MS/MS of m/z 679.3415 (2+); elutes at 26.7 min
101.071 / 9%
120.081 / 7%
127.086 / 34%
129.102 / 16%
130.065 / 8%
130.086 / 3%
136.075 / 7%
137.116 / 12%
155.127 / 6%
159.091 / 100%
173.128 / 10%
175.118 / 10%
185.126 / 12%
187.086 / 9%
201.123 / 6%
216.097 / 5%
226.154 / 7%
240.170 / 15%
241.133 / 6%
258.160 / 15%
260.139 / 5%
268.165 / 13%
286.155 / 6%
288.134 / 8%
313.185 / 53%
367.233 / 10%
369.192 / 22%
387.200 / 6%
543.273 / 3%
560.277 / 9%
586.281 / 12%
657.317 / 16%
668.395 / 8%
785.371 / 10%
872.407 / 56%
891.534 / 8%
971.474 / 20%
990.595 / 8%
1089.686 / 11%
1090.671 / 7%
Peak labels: 185.13: y1 +R[Label:13C(6)15N(4)]; 313.19: y2 +Q; 586.28: y5 +SAD; 657.32: y6 +A; 785.37: y7 +Q; 872.41: y8 +S; 971.47: y9 +V; 201.12: b2 +VT; 387.20: b3 +W; 369.19: b3-H2O; 173.13: a2; 216.10: internal SQ; 258.16: internal WV-CO; 260.14: internal TW-CO; 286.16: internal WV; 288.13: internal TW; 101.07: imm Q; 159.09: imm W
Candidate: VTWVSQASADQR[Label:13C(6)15N(4)]
Estimated confidence: almost certain
Other contenders: none found
Theoretical neutral mass: 1356.6661 Da | Mass error: +1.7 ppm | Intensity explained: 63% | Cleavages seen: 8 of 11 | From protein: Probable ATP-dependent RNA helicase DHX37 (DHX37, Q8IY37) | Residues: 657-668 | Protein's organism: Homo sapiens | Observed mass: 1356.668 Da | Order not fixed by the main ion series: V1-T2, S8-D10

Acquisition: The material is from Homo sapiens. Sample conditions: strain: HEK293T; material: nuclear extract pull-down; extract: mononucleosome pull-down, in-gel digest; bait: H2AK119ub1 mononucleosome and unmodified H2A mononucleosome mixed. Proteins were digested with trypsin. Setup: Q Exactive, HCD.